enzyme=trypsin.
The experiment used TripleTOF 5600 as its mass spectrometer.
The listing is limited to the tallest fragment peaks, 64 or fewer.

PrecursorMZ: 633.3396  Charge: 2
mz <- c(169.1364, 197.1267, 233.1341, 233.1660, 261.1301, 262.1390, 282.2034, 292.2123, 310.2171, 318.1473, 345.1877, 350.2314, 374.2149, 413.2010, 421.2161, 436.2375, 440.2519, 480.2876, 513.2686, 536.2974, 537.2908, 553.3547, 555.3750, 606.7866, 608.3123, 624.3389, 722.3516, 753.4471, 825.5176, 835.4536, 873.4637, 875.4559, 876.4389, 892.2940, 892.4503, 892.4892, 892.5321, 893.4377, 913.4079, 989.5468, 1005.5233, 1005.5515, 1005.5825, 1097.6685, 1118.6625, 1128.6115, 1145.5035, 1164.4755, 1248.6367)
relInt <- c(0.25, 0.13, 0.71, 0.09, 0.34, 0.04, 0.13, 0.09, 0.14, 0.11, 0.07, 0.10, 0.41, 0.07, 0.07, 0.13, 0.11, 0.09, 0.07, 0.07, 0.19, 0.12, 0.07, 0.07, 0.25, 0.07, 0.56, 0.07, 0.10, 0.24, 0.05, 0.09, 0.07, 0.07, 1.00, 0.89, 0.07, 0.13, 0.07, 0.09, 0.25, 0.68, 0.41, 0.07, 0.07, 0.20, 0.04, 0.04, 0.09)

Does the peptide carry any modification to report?
Yes. To be listed: oxidation on M1.

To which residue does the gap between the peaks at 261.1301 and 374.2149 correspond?
The peaks are 113.0848 apart, matching leucine or isoleucine (L/I) with residue mass 113.0841.

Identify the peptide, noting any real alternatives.
M[Oxidation]LLGLNATGFGR
Assignment confidence: confident

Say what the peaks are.
y4 at 436.24 | y5 at 537.29 | y6 at 608.31 | y7 at 722.35 | y8 at 835.45 | y9 at 892.45 | y10 at 1005.55 | y11 at 1118.66 | b2 at 261.13 | b3 at 374.21 | y9-NH3 at 875.46 | b2-CH4SO at 197.13 | b3-CH4SO at 310.22 | a2 at 233.13 | precursor-H2O^2+ at 624.34

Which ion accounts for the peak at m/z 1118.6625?
mz=1118.6625; ion=y11; description=the last 11 residues (LLGLNATGFGR), charge 1+

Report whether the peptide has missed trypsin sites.
No.